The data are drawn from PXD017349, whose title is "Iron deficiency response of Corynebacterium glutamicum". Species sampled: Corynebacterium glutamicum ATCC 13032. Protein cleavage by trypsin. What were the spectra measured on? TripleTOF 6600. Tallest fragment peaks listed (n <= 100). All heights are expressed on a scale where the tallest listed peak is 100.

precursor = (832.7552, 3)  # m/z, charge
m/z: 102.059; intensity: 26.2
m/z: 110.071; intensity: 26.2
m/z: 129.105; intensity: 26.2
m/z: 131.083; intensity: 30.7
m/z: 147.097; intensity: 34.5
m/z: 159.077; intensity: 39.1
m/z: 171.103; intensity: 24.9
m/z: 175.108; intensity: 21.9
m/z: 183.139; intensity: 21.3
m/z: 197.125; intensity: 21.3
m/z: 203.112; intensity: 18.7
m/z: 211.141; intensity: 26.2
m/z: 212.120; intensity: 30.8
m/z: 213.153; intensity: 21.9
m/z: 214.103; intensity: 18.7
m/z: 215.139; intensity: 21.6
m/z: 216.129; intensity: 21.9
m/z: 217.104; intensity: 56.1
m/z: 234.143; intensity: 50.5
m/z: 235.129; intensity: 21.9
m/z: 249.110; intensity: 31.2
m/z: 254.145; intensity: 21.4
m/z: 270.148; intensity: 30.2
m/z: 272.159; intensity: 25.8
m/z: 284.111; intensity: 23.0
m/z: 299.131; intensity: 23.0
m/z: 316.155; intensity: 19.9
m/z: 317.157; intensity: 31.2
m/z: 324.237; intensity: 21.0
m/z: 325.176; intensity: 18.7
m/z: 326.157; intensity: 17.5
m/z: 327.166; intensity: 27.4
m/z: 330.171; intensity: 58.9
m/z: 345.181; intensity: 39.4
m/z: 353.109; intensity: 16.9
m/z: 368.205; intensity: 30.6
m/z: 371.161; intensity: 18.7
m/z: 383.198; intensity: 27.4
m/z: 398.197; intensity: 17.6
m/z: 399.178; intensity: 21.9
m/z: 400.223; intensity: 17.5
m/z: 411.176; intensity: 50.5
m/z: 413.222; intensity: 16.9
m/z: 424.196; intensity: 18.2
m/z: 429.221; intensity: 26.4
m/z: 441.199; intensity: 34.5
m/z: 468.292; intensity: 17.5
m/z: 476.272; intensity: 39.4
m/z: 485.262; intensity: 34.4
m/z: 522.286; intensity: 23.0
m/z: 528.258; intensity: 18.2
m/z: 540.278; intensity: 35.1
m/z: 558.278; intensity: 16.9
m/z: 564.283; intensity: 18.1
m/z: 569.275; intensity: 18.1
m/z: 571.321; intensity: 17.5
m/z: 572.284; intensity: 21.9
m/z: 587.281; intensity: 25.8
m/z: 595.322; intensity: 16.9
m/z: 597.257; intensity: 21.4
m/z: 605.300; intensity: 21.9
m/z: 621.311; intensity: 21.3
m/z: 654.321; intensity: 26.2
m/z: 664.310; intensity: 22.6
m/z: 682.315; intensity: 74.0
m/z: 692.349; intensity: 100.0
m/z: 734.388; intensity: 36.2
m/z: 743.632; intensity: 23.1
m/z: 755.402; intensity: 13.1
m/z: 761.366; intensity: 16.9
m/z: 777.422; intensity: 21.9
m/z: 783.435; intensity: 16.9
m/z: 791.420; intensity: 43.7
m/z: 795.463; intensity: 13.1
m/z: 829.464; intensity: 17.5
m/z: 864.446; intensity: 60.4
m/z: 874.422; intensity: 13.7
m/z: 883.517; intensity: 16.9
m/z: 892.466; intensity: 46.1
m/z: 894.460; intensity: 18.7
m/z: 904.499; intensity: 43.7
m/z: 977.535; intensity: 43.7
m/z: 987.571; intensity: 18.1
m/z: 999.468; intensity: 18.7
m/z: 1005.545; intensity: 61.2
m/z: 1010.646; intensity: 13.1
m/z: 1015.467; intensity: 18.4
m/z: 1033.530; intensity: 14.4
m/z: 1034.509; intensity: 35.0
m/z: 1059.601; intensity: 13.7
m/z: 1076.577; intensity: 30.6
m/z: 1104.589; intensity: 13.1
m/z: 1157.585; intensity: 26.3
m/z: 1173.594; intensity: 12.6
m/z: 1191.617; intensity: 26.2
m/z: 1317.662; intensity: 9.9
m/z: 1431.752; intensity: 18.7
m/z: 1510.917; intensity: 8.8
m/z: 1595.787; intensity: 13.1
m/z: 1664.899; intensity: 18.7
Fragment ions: 110.07 immonium H; 131.08 a2; 159.08 b2; 234.14 y2; 254.15 b3-H2O; 272.16 b3; 345.18 y3-H2O; 398.20 b5-H2O; 476.27 y4; 654.32 a7; 664.31 b7-H2O; 682.32 b7; 692.35 y6; 761.37 b8-H2O; 791.42 y7; 892.47 b9; 894.46 b18-NH3²⁺; 904.50 y8; 1005.55 b10; 1033.53 y9; 1076.58 b11; 1104.59 y10; 1173.59 b12-NH3; 1191.62 y11
Best candidate: TGLGSEHPLIANDSAELVSELESK, 99%
PTMs: none
Monoisotopic mass: 2495.2391 Da
Explained intensity: 32%
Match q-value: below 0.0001
Protein match: Glutathione hydrolase proenzyme (Cgl0954, Q8NRT7)
Position in protein: 594-617
Species: Corynebacterium glutamicum